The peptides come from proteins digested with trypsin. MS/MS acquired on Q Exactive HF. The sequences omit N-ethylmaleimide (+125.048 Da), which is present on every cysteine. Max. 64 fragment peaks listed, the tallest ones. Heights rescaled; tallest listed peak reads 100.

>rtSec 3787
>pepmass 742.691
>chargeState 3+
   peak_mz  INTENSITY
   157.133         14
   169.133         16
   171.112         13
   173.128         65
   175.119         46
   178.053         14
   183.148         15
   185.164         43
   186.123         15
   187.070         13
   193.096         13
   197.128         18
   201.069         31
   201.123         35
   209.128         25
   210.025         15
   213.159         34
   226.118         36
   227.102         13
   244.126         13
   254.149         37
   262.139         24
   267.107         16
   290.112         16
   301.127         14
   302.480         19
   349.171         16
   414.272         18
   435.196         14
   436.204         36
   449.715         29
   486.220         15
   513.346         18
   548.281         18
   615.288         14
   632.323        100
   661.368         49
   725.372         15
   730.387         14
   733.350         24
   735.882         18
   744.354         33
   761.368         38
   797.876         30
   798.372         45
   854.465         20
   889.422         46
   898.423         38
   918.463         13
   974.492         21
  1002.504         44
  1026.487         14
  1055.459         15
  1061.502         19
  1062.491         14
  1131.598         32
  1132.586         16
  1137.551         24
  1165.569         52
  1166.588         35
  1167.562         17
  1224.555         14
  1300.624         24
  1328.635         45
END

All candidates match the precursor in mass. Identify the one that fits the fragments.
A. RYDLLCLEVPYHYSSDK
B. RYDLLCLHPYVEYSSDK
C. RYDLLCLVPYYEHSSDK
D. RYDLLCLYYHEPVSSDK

D
Matching the b and y ions to the spectrum gives 9 for A, 9 for B, 9 for C and 18 for D.

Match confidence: 0.99
Fragment annotation: 169.133 internal-PV-CO; 197.128 internal-PV; 227.102 internal-EP; 244.126 y_2-H2O; 262.139 y_2; 267.107 internal-HE; 301.127 internal-YH; 349.171 y_3; 435.196 b_3; 436.204 y_4; 449.715 y_8++; 486.220 internal-PVSSD; 548.281 b_4; 615.288 y_6-NH3; 632.323 y_6; 661.368 b_5; 733.350 b_10++; 761.368 y_7; 797.876 b_11++; 798.372 b_11++ isotope; 889.422 b_6; 898.423 y_8; 1002.504 b_7; 1026.487 y_16-H2O++; 1061.502 y_9; 1165.569 b_8; 1224.555 y_10; 1328.635 b_9